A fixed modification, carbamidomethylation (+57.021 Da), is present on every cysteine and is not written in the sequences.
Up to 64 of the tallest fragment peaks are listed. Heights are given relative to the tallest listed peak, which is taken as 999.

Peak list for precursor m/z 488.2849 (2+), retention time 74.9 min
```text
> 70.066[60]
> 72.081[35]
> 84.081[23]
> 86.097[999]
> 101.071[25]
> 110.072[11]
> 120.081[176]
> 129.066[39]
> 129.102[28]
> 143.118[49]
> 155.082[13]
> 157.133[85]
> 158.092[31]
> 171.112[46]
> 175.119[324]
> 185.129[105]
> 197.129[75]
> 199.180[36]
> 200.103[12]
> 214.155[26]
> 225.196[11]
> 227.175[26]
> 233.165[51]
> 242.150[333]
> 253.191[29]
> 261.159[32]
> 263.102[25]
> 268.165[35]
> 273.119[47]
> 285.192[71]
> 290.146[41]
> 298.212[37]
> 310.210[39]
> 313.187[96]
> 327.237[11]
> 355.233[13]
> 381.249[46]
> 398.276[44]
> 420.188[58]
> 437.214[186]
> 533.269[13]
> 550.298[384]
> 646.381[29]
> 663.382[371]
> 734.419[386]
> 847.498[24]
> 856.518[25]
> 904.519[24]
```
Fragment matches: 175.119 (y1), 290.146 (y2), 437.214 (y3), 550.298 (y4), 663.382 (y5), 734.419 (y6), 847.498 (y7), 904.519 (y8), 129.066 (b2), 242.150 (b3), 313.187 (b4), 158.092 (y1-NH3), 273.119 (y2-NH3), 420.188 (y3-NH3), 533.269 (y4-NH3), 101.071 (a2), 214.155 (a3), 285.192 (a4), 143.118 (int(GL-CO)), 157.133 (int(LA-CO)), 171.112 (int(GL)), 185.129 (int(LA)), 199.180 (int(LL-CO)), 227.175 (int(LL)), 233.165 (int(LF-CO)), 261.159 (int(LF)), 263.102 (int(FD)), 298.212 (int(LAL)), 355.233 (int(GLAL)), 86.097 (Imm-L/I), 120.081 (Imm-F)
Top hit: AGLALLFDR - 0.99
Chemical formula: C45H74N12O12 | Calculated mass: 974.5549 Da | Precursor mass error: +0.3 ppm | Bonds covered: 8 of 8 | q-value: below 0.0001 | Residues whose order the peaks leave open: none

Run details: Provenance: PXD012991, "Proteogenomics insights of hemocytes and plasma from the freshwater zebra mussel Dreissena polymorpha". The specimen is from Dreissena polymorpha. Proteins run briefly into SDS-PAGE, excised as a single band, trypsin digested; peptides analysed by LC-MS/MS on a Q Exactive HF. The digestion used trypsin.